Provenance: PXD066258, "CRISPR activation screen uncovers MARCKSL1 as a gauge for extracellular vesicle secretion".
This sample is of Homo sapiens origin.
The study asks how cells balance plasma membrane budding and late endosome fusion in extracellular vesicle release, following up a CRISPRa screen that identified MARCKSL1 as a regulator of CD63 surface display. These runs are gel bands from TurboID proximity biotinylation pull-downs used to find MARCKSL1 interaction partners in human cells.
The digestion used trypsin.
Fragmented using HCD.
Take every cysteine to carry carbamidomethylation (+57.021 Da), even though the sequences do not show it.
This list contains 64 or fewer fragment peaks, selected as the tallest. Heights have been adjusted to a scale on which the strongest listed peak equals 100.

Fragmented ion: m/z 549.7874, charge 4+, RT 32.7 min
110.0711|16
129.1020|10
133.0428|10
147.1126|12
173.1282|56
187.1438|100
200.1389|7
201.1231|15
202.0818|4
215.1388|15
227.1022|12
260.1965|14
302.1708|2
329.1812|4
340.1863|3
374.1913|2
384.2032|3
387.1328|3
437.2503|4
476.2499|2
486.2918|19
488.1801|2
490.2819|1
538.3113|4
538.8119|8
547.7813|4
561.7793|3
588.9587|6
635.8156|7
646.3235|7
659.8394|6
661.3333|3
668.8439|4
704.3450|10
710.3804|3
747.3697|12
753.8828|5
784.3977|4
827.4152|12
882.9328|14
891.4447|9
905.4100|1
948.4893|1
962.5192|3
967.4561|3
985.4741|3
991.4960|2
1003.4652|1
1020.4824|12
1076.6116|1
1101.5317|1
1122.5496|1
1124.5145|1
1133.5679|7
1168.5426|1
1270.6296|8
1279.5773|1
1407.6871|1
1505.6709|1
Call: TLSLQFVHHICITCPEIK [0.99]
Formula: C98H158N26O27S2
Theoretical neutral mass: 2195.1231 Da
Mass error: -1.2 ppm
Cleavages seen: 15 of 17
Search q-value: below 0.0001
Protein's organism: Homo sapiens
Order not shown by the fragments: T1-L2, P15-E16
Identified fragments:
110.0711|16 <imm H>
129.1020|10 <y1-H2O+>
133.0428|10 <imm C(cam)>
147.1126|12 <y1+>
173.1282|56 <int LS-CO>
187.1438|100 <a2+>
200.1389|7 <n/a>
201.1231|15 <int LS>
202.0818|4 <n/a>
215.1388|15 <b2+>
227.1022|12 <int PE>
260.1965|14 <y2+>
302.1708|2 <b3+>
329.1812|4 <int SLQ>
340.1863|3 <int PEI>
374.1913|2 <y6++>
384.2032|3 <int FVH>
387.1328|3 <int CPE>
437.2503|4 <n/a>
476.2499|2 <int SLQF>
486.2918|19 <y4+>
488.1801|2 <int TCPE>
490.2819|1 <n/a>
538.3113|4 <n/a>
538.8119|8 <n/a>
547.7813|4 <n/a>
561.7793|3 <n/a>
588.9587|6 <n/a>
635.8156|7 <y10++>
646.3235|7 <y5+>
659.8394|6 <b11-H2O++>
661.3333|3 <y16+++>
668.8439|4 <b11++>
704.3450|10 <y11++>
710.3804|3 <n/a>
747.3697|12 <y6+>
753.8828|5 <y12++>
784.3977|4 <n/a>
827.4152|12 <y13++>
882.9328|14 <y14-NH3++>
891.4447|9 <y14++>
905.4100|1 <n/a>
948.4893|1 <n/a>
962.5192|3 <n/a>
967.4561|3 <n/a>
985.4741|3 <n/a>
991.4960|2 <y16++>
1003.4652|1 <y8-NH3+>
1020.4824|12 <y8+>
1076.6116|1 <n/a>
1101.5317|1 <n/a>
1122.5496|1 <n/a>
1124.5145|1 <n/a>
1133.5679|7 <y9+>
1168.5426|1 <n/a>
1270.6296|8 <y10+>
1279.5773|1 <n/a>
1407.6871|1 <y11+>
1505.6709|1 <n/a>